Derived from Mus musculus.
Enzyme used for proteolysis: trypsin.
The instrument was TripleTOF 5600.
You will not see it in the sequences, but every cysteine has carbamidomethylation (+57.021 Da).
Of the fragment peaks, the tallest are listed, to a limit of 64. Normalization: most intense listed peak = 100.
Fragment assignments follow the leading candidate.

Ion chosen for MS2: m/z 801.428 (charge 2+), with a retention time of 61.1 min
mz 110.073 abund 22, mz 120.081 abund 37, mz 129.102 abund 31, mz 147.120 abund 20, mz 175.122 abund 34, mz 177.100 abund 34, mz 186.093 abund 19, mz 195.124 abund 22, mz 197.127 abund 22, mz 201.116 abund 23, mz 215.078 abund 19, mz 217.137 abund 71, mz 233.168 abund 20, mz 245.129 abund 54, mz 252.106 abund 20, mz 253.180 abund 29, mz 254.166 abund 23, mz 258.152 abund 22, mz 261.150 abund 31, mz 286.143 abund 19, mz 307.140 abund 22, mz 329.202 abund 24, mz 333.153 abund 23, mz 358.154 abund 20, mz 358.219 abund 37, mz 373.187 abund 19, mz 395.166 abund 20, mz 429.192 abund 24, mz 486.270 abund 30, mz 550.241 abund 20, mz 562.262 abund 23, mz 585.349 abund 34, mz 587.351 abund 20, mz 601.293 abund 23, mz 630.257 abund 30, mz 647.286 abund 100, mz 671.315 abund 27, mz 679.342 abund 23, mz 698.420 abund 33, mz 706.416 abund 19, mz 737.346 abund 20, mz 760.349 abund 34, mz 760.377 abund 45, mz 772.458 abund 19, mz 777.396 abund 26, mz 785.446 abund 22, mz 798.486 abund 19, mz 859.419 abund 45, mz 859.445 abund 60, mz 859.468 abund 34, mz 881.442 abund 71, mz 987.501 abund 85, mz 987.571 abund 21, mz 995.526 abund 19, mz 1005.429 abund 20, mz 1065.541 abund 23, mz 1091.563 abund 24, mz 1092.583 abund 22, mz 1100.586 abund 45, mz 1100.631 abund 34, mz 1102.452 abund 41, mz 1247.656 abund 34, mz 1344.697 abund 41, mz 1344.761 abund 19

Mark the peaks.
y4: 550.241
y5: 647.286
y6: 760.377
y7: 859.445
y8: 987.501
y9: 1100.586
y10: 1247.656
y11: 1344.697
y3-NH3: 373.187
PFLQ internal: 486.270
PFLQVI internal: 698.420
Imm-F: 120.081

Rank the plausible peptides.
TGVPFLQVIPCSQR
Confidence: 99%

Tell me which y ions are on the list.
y4, y5, y6, y7, y8, y9, y10 and y11.